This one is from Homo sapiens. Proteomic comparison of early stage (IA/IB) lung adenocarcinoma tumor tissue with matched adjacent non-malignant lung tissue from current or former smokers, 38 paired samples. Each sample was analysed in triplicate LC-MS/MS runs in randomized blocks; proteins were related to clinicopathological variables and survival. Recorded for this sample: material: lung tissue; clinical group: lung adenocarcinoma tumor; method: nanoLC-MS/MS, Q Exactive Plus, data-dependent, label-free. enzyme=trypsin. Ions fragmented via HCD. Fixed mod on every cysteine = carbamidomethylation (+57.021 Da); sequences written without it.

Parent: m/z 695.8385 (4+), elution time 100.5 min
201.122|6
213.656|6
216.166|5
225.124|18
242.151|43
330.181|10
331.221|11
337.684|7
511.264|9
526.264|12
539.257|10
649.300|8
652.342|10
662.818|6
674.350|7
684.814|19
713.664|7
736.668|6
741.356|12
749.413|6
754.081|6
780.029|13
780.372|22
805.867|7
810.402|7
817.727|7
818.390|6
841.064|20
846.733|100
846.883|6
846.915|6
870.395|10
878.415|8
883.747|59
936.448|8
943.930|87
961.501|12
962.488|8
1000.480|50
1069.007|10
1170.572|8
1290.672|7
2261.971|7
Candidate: LQSLSNHLFEELAMDVYDEVDRR with an M+1 precursor
How sure: 0.80
Not ruled out: LQSLSN(+0.98)HLFEELAMDVYDEVDRR, 0.10
Explained peaks (best match):
| m/z | ion |
|---|---|
| 846.733 | y21+++ |
| 943.930 | y15++ |
| 1000.480 | y16++ |
| 242.151 | b2 |
| 684.814 | y11++ |
| 225.124 | b2-NH3 |
| 780.029 | y19+++ |
| 526.264 | y8++ |
| 741.356 | y12++ |
| 331.221 | y2 |
| 1069.007 | y17++ |
| 870.395 | y14++ |
| 649.300 | y10++ |
| 805.867 | y13++ |
| 674.350 | y5 |
| 817.727 | y20+++ |
| 337.684 | y5++ |
| 201.122 | int(SL) |